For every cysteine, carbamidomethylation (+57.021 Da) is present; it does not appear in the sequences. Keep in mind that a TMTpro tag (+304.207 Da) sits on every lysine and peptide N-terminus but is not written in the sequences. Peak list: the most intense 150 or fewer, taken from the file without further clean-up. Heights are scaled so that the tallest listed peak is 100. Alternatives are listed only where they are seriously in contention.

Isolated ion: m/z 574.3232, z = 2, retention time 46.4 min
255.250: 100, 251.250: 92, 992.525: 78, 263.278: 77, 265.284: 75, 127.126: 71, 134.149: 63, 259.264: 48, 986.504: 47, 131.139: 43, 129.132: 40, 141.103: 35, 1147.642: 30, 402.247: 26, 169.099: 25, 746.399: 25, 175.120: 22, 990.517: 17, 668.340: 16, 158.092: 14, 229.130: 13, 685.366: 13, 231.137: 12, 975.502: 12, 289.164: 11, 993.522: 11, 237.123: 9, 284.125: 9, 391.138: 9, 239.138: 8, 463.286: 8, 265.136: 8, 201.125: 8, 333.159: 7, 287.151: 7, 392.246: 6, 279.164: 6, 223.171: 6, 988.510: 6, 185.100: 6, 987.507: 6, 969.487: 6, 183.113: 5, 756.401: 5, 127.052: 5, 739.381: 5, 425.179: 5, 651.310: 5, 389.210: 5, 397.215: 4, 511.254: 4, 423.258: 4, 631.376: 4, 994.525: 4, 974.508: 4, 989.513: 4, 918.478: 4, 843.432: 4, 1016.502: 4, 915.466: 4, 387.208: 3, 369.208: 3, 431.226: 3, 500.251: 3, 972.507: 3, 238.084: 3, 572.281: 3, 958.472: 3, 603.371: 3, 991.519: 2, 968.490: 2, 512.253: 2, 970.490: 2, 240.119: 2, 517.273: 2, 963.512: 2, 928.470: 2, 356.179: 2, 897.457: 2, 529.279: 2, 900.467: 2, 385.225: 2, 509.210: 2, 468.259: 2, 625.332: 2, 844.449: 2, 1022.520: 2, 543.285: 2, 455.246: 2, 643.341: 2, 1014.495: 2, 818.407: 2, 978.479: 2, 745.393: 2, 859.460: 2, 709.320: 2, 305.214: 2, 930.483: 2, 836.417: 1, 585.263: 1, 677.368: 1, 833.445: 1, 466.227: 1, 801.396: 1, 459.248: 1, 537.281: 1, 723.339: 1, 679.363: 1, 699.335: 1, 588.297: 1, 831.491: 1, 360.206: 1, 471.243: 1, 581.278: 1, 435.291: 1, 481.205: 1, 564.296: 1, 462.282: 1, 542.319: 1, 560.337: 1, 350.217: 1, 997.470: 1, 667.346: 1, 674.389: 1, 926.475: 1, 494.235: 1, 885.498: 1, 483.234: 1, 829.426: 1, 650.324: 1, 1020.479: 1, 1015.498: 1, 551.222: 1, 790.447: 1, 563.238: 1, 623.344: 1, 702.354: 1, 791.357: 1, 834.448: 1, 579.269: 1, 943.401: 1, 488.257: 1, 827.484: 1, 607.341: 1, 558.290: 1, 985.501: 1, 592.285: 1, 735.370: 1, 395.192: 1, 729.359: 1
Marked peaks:
175.120 y1
289.164 y2
402.247 y3
517.273 y4
685.366 y6
756.401 y7
392.246 b1
463.286 b2
560.337 b3
631.376 b4
746.399 b5
158.092 y1-NH3
385.225 y3-NH3
500.251 y4-NH3
667.346 y6-H2O
668.340 y6-NH3
739.381 y7-NH3
542.319 b3-H2O
435.291 a2
1147.642 precursor
305.214 tag ion
127.126 tag reporter
129.132 tag reporter
131.139 tag reporter
134.149 tag reporter
Candidate sequences:
  SAPADLNR - 99%
PTMs: only the fixed ones | Calculated mass: 1146.6318 Da | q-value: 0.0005 | Precursor neutral mass: 1146.632 Da

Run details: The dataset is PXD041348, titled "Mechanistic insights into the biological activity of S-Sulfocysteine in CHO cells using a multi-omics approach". In terms of species, the sample is from Cricetulus griseus. The sample: run type: fraction series; strain: CHO-K1 GS; material: cells; extract: tryptic peptides, high pH reversed-phase fraction; fraction: fraction 2. The enzyme used for digestion was trypsin. Measured on timsTOF Pro.